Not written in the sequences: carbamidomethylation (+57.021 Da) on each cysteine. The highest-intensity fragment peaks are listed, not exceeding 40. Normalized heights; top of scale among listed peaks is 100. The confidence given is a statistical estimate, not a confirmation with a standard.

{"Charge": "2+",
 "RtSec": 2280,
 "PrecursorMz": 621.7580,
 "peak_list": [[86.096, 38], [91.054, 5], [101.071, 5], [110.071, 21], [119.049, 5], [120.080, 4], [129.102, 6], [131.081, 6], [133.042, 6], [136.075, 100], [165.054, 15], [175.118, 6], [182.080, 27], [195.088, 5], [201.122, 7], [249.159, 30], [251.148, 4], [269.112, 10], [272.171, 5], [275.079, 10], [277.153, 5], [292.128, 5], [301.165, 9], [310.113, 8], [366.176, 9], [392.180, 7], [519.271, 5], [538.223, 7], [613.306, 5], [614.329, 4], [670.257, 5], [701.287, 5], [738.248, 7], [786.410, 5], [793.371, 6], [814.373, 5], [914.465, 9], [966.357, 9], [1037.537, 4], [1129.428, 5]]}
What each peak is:
- 182.080: y1 +Y
- 269.112: y2 +S
- 738.248: y6
- 966.357: y8 +DL
- 1129.428: y9 +Y
- 277.153: b2 +LY
- 392.180: b3 +D
- 814.373: b7
- 249.159: a2
- 195.088: int(HG)
- 251.148: int(LH)
- 310.113: int(HGD)
- 366.176: int(DLH)
- 86.096: imm. L/I
- 110.071: imm. H
- 133.042: imm. C(cam)
- 136.075: imm. Y
Sequence: LYDLHGDCSY (confidence 0.99)
Modified residues: only the fixed ones
Chemical formula: C54H75N13O19S
Monoisotopic mass: 1241.5023 Da
Mass error: -0.7 ppm
Matched intensity: 68%
Bond coverage: 7 of 9
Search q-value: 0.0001
Protein match: Mucin-5B (MUC5B, Q9HC84)
Precursor neutral mass: 1241.501 Da
Cleavage: one end was not made by the enzyme
Stretches of unproven order: H5-D7

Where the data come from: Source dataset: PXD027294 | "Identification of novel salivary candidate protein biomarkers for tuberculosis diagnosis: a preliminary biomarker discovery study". This one is from Homo sapiens. Proteolysis: trypsin. Spectra from Q Exactive, fragmentation method HCD.